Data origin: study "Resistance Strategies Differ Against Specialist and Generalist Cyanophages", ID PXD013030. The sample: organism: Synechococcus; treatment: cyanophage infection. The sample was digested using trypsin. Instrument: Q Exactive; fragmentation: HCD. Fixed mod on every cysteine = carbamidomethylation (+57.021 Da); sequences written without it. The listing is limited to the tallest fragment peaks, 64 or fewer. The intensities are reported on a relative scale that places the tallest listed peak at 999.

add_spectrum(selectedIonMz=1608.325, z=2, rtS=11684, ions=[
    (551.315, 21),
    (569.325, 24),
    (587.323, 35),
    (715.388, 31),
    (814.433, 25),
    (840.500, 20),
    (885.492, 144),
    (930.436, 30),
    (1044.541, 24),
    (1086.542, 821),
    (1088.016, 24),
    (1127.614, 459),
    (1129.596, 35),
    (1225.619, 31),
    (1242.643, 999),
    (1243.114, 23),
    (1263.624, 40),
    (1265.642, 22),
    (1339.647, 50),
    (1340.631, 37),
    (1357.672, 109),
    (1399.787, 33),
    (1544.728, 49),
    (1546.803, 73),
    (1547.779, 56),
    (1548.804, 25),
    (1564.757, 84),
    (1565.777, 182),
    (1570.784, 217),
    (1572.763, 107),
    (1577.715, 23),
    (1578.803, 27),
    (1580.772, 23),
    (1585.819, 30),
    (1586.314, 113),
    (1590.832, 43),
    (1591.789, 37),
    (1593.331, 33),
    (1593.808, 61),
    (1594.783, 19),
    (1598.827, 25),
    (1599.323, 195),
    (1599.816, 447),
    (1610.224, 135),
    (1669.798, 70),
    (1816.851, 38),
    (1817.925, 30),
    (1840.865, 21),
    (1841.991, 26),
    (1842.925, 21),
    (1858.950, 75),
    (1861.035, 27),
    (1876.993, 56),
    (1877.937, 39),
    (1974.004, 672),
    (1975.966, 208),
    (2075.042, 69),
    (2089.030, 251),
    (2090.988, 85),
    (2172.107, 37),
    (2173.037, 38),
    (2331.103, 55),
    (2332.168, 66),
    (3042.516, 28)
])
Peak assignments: 587.323 y5; 715.388 y6; 885.492 y8; 1127.614 y10; 1242.643 y11; 1357.672 y12; 1572.763 y14; 1669.798 y15; 1816.851 y16; 2172.107 y20; 1086.542 y20++; 1265.642 y24++; 1044.541 b11; 1546.803 b16; 1858.950 b19; 1974.004 b20; 2089.030 b21; 2331.103 b23; 1339.647 y12-H2O; 1340.631 y12-NH3; 569.325 b6-H2O; 1225.619 b14-H2O; 1599.323 prec-H2O++; 1599.816 prec-NH3++
Proposed sequence: SVVTTVVTAADAAGRFPSQN(+0.98)DLEAVQGNIQR, highly likely
Theoretical neutral mass: 3214.6218 Da
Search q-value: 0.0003